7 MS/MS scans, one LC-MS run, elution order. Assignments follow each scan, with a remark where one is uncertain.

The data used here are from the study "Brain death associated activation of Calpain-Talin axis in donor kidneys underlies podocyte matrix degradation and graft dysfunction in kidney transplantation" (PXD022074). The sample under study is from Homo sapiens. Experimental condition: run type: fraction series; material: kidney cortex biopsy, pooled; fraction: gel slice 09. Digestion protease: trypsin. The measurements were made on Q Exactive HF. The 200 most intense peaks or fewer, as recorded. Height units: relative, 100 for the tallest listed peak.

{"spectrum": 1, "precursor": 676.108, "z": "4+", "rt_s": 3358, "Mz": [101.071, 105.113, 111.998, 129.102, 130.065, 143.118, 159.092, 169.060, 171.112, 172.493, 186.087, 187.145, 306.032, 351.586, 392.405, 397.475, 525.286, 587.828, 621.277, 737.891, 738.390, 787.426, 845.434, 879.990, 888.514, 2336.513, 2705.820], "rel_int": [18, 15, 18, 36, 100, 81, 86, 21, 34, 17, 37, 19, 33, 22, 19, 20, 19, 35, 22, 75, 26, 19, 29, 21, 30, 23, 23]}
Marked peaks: y12^2+ (587.828); y15^2+ +GGW (737.891); y16^2+ +V (787.426); y16^3+ (525.286); b2 +GQ (186.087); b2-17 (169.060); imm Q (101.071); imm W (159.092); y15^2+ isotope (738.390)
First choice: GQIKEIGWTDVGGWTGQGGSILGTKR
ID confidence: 0.60
Next best: none found

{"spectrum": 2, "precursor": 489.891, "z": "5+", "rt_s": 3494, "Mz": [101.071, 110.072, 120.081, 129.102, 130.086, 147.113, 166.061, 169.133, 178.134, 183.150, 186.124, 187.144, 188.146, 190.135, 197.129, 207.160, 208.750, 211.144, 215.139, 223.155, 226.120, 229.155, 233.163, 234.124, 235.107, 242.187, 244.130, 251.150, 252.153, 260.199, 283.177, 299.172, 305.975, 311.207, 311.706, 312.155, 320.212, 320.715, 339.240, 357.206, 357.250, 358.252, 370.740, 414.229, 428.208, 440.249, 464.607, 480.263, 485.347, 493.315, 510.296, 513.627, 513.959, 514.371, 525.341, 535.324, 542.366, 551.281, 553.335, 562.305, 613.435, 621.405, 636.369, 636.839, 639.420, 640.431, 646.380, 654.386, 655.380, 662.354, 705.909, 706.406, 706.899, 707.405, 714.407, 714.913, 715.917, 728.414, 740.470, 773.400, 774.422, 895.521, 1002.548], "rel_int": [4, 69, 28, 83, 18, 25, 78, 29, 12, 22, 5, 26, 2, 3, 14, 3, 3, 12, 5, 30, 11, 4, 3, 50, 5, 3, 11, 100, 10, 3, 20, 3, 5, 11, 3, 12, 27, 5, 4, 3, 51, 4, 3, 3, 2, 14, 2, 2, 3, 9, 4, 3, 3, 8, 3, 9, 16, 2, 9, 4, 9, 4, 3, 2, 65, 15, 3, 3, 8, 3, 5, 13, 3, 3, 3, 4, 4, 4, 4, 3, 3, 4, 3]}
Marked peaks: y1 +K (147.113); y2 +L (260.199); y3 +P (357.250); y4 +K (485.347); y5 +G (542.366); y6 +P (639.420); y6^2+ (320.212); y7 +T (740.470); y7^2+ (370.740); y9 +DF (1002.548); y13^2+ (714.913); b2 +IH (251.150); b5 +PVD (562.305); y1-18 (129.102); y1-17 (130.086); y2-18 (242.187); y3-18 (339.240); y5-17 (525.341); y13-18^2+ (705.909); y13-17^2+ (706.406); b4-18^2+ (215.139); a2 (223.155); PV-28 internal (169.133); PL-28 internal (183.150); GK internal (186.124); PV internal (197.129); PL internal (211.144); DK internal (244.130); PGK internal (283.177); IQG internal (299.172); PVD internal (312.155); PVDK internal (440.249); PGKPL internal (493.315); PVDKL internal (553.335); PVDKLT internal (654.386); imm Q (101.071); imm H (110.072); imm F (120.081); b2 isotope (252.153); y6^2+ isotope (320.715); y3 isotope (358.252)
First choice: IHPVDKLTIQGLKDFTPGKPLK
ID confidence: 0.99
Next best: none found

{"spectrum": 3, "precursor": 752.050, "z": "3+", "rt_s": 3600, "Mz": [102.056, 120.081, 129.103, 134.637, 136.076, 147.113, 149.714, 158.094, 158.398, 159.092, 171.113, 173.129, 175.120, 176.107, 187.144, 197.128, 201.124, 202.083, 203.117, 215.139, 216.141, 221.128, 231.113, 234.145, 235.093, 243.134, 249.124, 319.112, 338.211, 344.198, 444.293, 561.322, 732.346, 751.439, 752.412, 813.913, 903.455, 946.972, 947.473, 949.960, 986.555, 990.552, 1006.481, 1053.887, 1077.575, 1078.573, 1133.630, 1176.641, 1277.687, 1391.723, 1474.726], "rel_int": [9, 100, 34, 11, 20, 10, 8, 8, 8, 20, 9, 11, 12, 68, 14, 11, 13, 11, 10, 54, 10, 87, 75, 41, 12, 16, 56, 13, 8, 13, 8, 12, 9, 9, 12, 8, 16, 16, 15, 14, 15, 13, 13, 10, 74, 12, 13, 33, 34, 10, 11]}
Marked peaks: y1 +K (147.113); y2 +S (234.145); y5 +DLV (561.322); y9 (990.552); y10 +S (1077.575); y11 +V (1176.641); y12 +T (1277.687); y13 +N (1391.723); y17^2+ (903.455); y18^2+ +S (946.972); b2 +FT (249.124); y1-18 (129.103); y4-17^2+ (215.139); b2-18 (231.113); b3-18 (344.198); a2 (221.128); LS-28 internal (173.129); LS internal (201.124); SGG internal (202.083); imm E (102.056); imm F (120.081); imm W (159.092); y18^2+ isotope (947.473); y10 isotope (1078.573)
First choice: FTLSGGNWNTVSETAKDLVSK
ID confidence: 0.99
Next best: none found

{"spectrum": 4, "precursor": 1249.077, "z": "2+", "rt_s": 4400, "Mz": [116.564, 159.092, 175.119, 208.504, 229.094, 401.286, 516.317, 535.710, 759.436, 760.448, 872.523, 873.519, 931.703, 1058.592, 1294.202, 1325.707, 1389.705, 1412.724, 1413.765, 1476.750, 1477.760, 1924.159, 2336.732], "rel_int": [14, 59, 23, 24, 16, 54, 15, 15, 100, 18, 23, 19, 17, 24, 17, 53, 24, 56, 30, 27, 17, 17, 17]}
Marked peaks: y1 +R (175.119); y3 +IL (401.286); y4 +D (516.317); y7 +GSV (759.436); y8 +I (872.523); y9 +W (1058.592); y12 +PM[+15.9949]S (1389.705); y13 +S (1476.750); NN internal (229.094); imm W (159.092); y8 isotope (873.519); y13 isotope (1477.760)
First choice: WDNNYGDGVSPM[+15.9949]SWIGSVDILR
ID confidence: 0.90
Next best: none found

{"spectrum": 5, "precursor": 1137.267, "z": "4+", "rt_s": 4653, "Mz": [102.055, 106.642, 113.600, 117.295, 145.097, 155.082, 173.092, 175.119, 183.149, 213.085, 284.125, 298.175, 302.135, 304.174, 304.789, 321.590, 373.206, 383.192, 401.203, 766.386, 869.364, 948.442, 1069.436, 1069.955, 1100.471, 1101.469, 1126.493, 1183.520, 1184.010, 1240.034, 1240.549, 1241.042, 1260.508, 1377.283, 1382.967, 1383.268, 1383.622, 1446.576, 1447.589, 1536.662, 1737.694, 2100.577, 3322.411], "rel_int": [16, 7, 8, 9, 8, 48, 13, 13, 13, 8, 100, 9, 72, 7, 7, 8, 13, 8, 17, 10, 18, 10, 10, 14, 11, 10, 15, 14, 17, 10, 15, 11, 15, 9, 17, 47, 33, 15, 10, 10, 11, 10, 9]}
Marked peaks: y1 +R (175.119); y9 (1100.471); y10 +C[+57.0215] (1260.508); y11 +W (1446.576); y13 +YQ (1737.694); y13^2+ (869.364); y17^2+ (1069.436); y19^2+ +DL (1183.520); y20^2+ +I (1240.034); b2 +AT (173.092); b3 +E (302.135); b4 +V (401.203); b2-18 (155.082); b3-18 (284.125); b4-18 (383.192); a2 (145.097); a4 (373.206); PLS internal (298.175); imm E (102.055); y9 isotope (1101.469); y11 isotope (1447.589)
First choice: ATEVPLSWDSFNKGDC[+57.0215]FIIDLGTEIYQWC[+57.0215]GSSC[+57.0215]NKYER
ID confidence: 0.90
Next best: none found

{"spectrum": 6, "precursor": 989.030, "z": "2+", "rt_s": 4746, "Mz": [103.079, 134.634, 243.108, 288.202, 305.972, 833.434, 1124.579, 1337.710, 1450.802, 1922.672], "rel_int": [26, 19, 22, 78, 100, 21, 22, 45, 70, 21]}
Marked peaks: y2 +IR (288.202); y11 (1337.710); y12 +L (1450.802); b3 +NAG (243.108)
First choice: NAGNAVLFETVLTIMDIR
ID confidence: 0.60
Next best: none found

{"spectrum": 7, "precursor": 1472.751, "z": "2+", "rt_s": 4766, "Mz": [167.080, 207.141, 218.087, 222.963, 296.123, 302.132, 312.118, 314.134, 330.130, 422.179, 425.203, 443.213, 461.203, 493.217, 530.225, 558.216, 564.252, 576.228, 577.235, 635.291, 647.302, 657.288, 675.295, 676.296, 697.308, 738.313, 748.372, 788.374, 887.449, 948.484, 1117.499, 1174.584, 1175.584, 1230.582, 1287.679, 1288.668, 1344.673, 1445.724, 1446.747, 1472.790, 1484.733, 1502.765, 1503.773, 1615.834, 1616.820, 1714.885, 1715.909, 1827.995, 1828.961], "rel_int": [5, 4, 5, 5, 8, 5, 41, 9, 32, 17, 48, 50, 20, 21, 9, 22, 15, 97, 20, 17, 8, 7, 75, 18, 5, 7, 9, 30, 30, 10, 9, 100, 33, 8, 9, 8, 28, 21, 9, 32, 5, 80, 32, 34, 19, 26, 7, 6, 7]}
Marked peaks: y3 +C[+57.0215]SR (422.179); y4 +A (493.217); y5 +A (564.252); y6 +A (635.291); y7 +I (748.372); y9 +SI (948.484); y11 +PE (1174.584); y12 +L (1287.679); y13 +G (1344.673); y14 +T (1445.724); y15 +G (1502.765); y16 +I (1615.834); y17 +V (1714.885); y18 +I (1827.995); b3 +[+42.0106]-ADT (330.130); b4 +L (443.213); b10 (1117.499); b11 +I (1230.582); y15-18 (1484.733); b3-18 (312.118); b4-18 (425.203); b7-18 (738.313); a3 (302.132); PSE-18 internal (296.123); PSE internal (314.134); PSEF internal (461.203); PSEFD internal (576.228); PSEFDV internal (675.295); PSEFD internal isotope (577.235); PSEFDV internal isotope (676.296); y11 isotope (1175.584); y15 isotope (1503.773)
First choice: [+42.0106]-ADTLPSEFDVIVIGTGLPESIIAAAC[+57.0215]SR
ID confidence: 0.99
Next best: none found